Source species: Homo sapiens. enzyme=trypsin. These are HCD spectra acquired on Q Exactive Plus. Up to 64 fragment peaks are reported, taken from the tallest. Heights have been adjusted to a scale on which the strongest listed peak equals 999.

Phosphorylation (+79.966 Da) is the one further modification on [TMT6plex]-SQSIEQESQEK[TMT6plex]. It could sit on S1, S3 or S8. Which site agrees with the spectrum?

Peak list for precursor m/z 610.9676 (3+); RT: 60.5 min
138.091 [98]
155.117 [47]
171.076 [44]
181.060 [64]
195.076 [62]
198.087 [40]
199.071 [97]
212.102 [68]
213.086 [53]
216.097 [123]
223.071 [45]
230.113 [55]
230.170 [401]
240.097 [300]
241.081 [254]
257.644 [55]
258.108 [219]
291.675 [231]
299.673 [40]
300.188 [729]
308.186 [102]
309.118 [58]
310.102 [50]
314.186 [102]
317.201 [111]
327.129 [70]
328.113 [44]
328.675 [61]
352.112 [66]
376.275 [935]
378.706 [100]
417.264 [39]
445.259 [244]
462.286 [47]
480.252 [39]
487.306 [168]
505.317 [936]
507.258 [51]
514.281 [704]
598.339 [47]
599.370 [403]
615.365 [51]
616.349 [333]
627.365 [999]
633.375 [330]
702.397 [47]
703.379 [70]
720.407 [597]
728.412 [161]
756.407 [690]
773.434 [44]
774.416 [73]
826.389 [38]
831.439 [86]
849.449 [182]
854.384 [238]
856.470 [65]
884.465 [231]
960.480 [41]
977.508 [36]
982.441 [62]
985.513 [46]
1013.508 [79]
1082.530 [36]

Placement on S3 fits b1 at 317.201 and b2 at 445.259; placement on S1 does not. Judged by y4 at 720.407, y5 at 849.449 and b5 at 854.384, the fit is to S3 and not to S8. The position is S3, as in [TMT6plex]-SQS[Phospho]IEQESQEK[TMT6plex].

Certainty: 99%
Fragment assignments:
198.087,int(SQ-18)
216.097,int(SQ)
230.113,int(EQ-28)
230.170,cleaved tag
240.097,int(EQ-18)
258.108,int(EQ)
308.186,y3-18^2
317.201,b1
376.275,y1
417.264,a2
445.259,b2
480.252,y6-18^2
487.306,y2-18
505.317,y2
514.281,b3-98
615.365,y3-18
616.349,y3-17
627.365,b4-98
633.375,y3
702.397,y4-18
703.379,y4-17
720.407,y4
756.407,b5-98
826.389,a5
831.439,y5-18
849.449,y5
854.384,b5
884.465,b6-98
960.480,y6-17
977.508,y6
982.441,b6
1013.508,b7-98